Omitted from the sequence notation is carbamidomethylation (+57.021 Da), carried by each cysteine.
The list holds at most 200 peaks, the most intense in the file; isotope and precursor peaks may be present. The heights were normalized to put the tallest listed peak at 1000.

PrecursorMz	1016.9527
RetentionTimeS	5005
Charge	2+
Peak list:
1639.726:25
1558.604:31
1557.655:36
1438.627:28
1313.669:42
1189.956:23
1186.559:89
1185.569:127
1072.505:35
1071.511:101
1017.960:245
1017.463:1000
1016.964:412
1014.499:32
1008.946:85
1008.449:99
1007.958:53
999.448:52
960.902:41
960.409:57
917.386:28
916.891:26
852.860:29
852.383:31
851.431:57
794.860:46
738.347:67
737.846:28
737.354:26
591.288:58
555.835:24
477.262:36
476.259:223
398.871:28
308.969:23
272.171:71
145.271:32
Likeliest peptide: ISEDDCKNGYLFDGFPR (0.90)
Formula: C89H129N23O30S
Calculated monoisotopic mass: 2031.8996 Da
Cleavages seen: 14 of 16
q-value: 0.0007
Source protein: Adenylate kinase (adk, A0A9E4U0F0)
Neutral mass: 2031.891 Da
Residues the ladder does not order: G14-F15, P16-R17
Labelled peaks: 272.17 is y2, 476.26 is y4, 477.26 is y4 13C, 591.29 is y5, 737.35 is y12 2+, 738.35 is y6, 794.86 is y13 2+, 851.43 is y7, 852.38 is y14 2+, 916.89 is y15 2+, 917.39 is y15 2+ 13C, 960.41 is y16 2+, 960.90 is y16 2+ 13C, 1007.96 is precursor-H2O 2+, 1008.45 is precursor-NH3 2+, 1008.95 is precursor-NH3 2+ 13C, 1014.50 is y8, 1071.51 is y9, 1185.57 is y10, 1313.67 is y11, 1557.66 is b13

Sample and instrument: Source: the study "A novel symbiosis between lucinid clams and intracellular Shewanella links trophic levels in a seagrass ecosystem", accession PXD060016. Experimental condition: organism: Loripes orbiculatus with symbionts (Candidatus Thiodiazotropha taylori, Shewanella sp.); material: gill tissue; setting: intertidal seagrass sediment. Enzyme used for proteolysis: trypsin. Mass spectrometer: Q Exactive HF. Fragmentation method: HCD.